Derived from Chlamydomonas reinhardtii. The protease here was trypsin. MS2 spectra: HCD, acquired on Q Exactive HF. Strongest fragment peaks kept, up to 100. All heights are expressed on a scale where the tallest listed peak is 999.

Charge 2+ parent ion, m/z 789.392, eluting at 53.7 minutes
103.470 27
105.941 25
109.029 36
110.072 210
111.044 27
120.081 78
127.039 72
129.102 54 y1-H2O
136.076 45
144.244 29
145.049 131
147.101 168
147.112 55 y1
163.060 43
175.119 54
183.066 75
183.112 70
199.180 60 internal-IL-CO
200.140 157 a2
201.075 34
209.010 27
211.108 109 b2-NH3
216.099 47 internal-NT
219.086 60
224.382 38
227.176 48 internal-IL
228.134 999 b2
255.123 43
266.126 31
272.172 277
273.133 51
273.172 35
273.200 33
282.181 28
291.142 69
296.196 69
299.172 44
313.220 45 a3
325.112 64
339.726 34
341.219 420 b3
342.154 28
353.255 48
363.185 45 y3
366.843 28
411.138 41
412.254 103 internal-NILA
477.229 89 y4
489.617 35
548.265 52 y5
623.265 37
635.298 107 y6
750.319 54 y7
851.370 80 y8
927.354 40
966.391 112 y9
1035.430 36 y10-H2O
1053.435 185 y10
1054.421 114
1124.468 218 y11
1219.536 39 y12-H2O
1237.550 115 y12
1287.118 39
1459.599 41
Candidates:
1. INILASN(deam)TDSANTDK, fairly confident
Modifications: deamidation on N7 | Matched intensity: 57% | Cleavages seen: 12 of 14 | Measured neutral mass: 1576.769 Da | Order not shown by the fragments: I1-N2, T13-D14